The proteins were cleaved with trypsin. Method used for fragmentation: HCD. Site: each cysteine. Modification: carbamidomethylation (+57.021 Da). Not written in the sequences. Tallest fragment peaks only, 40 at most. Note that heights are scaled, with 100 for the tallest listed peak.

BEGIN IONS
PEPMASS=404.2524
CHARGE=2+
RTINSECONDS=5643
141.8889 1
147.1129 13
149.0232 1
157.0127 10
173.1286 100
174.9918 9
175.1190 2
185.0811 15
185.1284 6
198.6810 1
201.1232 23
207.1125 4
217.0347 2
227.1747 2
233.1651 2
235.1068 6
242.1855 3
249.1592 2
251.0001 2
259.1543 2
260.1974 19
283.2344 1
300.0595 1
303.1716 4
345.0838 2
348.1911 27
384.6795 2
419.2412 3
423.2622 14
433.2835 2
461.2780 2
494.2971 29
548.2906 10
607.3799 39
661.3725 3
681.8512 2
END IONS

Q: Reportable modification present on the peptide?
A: No, there is none to report.

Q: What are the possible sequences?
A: SLIAYLK
Est. probability: 0.99
Alternative assignments: n/a

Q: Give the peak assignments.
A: 147.1129 [y1] | 173.1286 [a2] | 185.1284 [internal-IA] | 201.1232 [b2] | 207.1125 [internal-AY-CO] | 227.1747 [internal-LI] | 235.1068 [internal-AY] | 242.1855 [y2-H2O] | 260.1974 [y2] | 348.1911 [internal-IAY] | 423.2622 [y3] | 461.2780 [internal-LIAY] | 494.2971 [y4] | 607.3799 [y5]